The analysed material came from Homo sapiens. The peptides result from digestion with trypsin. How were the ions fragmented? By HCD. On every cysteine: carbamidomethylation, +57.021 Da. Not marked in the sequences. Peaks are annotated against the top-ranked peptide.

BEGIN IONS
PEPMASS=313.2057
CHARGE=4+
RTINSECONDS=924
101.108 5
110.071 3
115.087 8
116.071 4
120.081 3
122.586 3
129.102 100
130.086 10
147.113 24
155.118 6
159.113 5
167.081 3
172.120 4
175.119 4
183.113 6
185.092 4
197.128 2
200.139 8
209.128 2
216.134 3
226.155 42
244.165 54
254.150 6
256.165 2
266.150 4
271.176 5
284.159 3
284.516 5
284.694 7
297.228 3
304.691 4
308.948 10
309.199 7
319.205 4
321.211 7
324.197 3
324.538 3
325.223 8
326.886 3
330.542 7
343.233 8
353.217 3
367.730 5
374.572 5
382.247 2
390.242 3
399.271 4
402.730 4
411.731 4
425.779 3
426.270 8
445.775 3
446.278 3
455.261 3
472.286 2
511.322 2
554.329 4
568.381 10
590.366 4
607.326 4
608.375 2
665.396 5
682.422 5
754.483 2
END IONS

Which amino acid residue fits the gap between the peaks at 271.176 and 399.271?
Taking the difference yields 128.095, in agreement with lysine (K), residue mass 128.095.

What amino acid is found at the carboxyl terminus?
K = lysine.

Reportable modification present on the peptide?
Modifications to report: none.

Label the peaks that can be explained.
147.113 y1 +K | 244.165 y2 +P | 122.586 y2^2 | 343.233 y3 +V | 172.120 y3^2 | 568.381 y5 +PK | 284.694 y5^2 | 754.483 y7 +SV | 426.270 y8^2 +P | 284.516 y8^3 | 374.572 y11^3 +AAK | 200.139 b2 +KA | 271.176 b3 +A | 399.271 b4 +K | 682.422 b7 +PSV | 390.242 b8^2 +P | 129.102 y1-H2O | 130.086 y1-NH3 | 226.155 y2-H2O | 325.223 y3-H2O | 183.113 b2-NH3 | 254.150 b3-NH3 | 382.247 b4-NH3 | 665.396 b7-NH3 | 445.775 b9-NH3^2 | 101.108 a1 | 308.948 precursor-NH3^4 | 167.081 internal PS-H2O | 185.092 internal PS | 197.128 internal VP | 266.150 internal PSV-H2O | 284.159 internal PSV | 608.375 internal PSVPKV | 309.199 precursor-NH3^4 13C | 446.278 b9-NH3^2 13C

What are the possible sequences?
KAAKPSVPKVPK
Conf.: high, 99%